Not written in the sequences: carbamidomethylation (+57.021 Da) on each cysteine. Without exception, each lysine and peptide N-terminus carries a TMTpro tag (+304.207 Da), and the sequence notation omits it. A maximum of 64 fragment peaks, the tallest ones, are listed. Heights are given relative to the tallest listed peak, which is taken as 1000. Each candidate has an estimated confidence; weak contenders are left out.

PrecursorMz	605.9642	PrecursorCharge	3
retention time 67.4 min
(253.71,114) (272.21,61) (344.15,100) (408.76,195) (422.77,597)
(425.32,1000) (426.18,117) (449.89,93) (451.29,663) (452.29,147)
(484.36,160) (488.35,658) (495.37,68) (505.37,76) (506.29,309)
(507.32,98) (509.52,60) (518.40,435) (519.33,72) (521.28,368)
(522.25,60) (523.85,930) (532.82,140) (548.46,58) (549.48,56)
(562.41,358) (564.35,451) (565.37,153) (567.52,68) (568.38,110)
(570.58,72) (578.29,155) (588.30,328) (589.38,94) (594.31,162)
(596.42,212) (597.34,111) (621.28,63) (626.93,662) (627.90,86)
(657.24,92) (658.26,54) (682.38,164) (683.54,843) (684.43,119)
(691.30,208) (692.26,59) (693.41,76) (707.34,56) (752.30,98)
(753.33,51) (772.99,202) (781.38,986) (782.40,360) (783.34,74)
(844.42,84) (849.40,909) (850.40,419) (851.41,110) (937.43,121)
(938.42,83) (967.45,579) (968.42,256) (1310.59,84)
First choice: FDDVWPMDPHPR [almost certain]
PTMs: only the fixed ones | Molecular formula: C77[13C]7H119N19[15N]2O22S | Calculated mass: 1814.8735 Da | Precursor mass error: -1.5 ppm | Intensity explained: 51% | Cleavages seen: 7 of 11 | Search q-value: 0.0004 | Protein match: HCLS1-associated protein X-1 (HAX1, O00165) | Position in protein: 169-180 | Observed mass: 1814.871 Da | Stretches of unproven order: F1-D3, P9-H10, P11-R12
Fragment annotation:
425.32 → y7++
781.38 → b4
523.85 → b6-H2O++
849.40 → y7
488.35 → y4-H2O
967.45 → b5
518.40 → y8++
850.40 → y7 isotope
782.40 → b4 isotope
506.29 → y4
968.42 → b5 isotope
772.99 → b10++
682.38 → b3
484.36 → b5++
532.82 → b6++
253.71 → y4++
752.30 → y6
507.32 → y4 isotope
1310.59 → b8
621.28 → y5
272.21 → y2
753.33 → y6 isotope

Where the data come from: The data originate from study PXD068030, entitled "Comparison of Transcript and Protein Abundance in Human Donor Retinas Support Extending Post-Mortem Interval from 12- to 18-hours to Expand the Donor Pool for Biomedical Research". The sample analysed here came from Homo sapiens. Sample details: material: retina (macular punch inferior to fovea); mixed in multiplex: post-mortem interval 12 h and 18 h, 7 donors; fraction: high pH fraction 26% acetonitrile. Protease: trypsin. Spectra were recorded on Orbitrap Eclipse using CID fragmentation. The fragment scans are low resolution (about ±0.5 m/z).